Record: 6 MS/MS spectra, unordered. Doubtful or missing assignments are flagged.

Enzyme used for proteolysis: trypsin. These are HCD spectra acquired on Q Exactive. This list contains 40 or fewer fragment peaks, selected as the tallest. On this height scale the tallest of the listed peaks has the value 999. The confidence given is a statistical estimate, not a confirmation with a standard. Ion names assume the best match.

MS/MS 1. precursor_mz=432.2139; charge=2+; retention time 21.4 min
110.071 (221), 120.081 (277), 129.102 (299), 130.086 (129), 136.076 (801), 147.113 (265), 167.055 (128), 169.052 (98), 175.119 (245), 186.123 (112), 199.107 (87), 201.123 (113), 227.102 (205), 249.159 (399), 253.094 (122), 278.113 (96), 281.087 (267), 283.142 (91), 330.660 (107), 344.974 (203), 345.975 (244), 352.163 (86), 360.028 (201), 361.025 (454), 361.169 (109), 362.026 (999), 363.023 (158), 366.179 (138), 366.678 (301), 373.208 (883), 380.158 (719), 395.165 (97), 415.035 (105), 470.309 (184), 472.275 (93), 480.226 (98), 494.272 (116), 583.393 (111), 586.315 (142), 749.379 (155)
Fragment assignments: -
Peptide matches: not identified

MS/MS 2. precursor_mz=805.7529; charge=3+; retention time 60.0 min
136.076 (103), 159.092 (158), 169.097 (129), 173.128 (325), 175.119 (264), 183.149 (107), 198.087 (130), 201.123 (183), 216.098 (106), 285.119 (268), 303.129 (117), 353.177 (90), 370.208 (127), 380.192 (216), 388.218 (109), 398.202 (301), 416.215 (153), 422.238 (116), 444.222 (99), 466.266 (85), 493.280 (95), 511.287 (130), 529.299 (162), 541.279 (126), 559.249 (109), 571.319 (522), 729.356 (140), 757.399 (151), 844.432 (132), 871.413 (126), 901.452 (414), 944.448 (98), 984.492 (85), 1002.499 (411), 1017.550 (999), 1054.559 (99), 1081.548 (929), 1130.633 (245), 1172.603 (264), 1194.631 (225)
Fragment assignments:
175.119 y1 +R
571.319 y5
757.399 y6 +W
844.432 y7 +S
901.452 y8 +G
1002.499 y9 +T
1172.603 y11 +GI
201.123 b2 +TV
984.492 y9-H2O
173.128 a2
444.222 internal PAFQ
559.249 internal PAFQD
159.092 imm W
Peptide matches: {"TVPAFQDGISQVGITGSWPIADR": "90%"}

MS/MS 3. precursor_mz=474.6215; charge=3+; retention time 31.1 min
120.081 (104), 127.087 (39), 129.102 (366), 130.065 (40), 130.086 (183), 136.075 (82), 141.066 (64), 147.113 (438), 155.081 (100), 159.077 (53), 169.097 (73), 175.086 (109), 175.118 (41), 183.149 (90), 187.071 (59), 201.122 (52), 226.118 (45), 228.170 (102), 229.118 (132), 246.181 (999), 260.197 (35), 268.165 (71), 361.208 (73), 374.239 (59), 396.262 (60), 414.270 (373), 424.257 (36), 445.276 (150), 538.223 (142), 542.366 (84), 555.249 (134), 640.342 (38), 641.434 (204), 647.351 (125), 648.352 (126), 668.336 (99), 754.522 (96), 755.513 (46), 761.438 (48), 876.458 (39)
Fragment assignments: -
Peptide matches: unidentified

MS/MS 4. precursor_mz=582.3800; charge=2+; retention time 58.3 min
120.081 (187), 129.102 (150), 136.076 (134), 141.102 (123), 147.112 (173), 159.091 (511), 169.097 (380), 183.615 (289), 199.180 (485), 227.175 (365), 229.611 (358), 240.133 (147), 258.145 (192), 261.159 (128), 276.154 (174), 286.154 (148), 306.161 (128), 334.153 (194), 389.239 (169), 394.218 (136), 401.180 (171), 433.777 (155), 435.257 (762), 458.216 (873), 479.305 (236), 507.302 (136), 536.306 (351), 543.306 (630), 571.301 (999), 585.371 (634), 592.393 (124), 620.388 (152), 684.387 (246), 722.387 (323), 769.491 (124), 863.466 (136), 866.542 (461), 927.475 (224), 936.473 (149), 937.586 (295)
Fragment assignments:
585.371 y5
769.491 y7 +AL
866.542 y8 +P
433.777 y8 2+
937.586 y9 +A
227.175 b2 +LI
199.180 a2
240.133 internal APA
Peptide matches: {"LIAPALPSLLR": "85%"}

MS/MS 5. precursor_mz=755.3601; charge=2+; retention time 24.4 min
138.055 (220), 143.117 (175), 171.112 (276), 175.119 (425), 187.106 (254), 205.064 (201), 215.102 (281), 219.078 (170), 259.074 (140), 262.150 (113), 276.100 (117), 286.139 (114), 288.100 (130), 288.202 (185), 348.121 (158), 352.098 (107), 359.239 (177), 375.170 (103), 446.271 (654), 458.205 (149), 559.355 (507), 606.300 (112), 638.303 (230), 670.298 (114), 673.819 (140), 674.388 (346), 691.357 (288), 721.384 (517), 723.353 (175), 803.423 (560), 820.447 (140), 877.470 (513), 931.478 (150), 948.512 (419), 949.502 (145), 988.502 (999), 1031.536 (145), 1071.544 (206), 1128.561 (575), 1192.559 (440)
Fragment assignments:
175.119 y1 +R
288.202 y2 +L
359.239 y3 +A
446.271 y4 +S
559.355 y5 +I
674.388 y6 +D
803.423 y7 +E
931.478 y8 +Q
988.502 y9 +G
1192.559 y11 +GM[+15.9949]
670.298 y12 2+ +M[+15.9949]
171.112 b2 +VA
375.170 b4 +M[+15.9949]G
1071.544 y10-CH4SO
1128.561 y11-CH4SO
638.303 y12-CH4SO 2+
458.205 b5-CH4SO
143.117 a2
723.353 precursor-CH4SO 2+
205.064 internal M[+15.9949]G
219.078 internal AM[+15.9949]
276.100 internal AM[+15.9949]G
352.098 internal M[+15.9949]GM[+15.9949]
Peptide matches: {"VAM[+15.9949]GM[+15.9949]GQEDISALR": "99%"}

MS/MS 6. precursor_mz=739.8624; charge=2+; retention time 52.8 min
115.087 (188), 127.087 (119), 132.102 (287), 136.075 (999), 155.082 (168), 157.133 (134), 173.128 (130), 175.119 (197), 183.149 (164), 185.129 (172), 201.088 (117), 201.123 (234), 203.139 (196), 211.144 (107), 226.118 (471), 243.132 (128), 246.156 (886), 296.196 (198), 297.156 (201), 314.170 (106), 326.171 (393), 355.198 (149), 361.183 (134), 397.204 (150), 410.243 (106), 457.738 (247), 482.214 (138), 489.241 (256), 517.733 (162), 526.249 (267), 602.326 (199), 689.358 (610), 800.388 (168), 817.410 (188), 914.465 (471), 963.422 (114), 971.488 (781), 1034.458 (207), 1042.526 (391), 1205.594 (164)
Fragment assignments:
132.102 y1 +L
203.139 y2 +A
963.422 b8
1034.458 b9 +A
185.129 y2-H2O
314.170 y3-H2O
136.075 imm Y
Peptide matches: {"LYDM[+15.9949]QAPQALEAL": "80%"}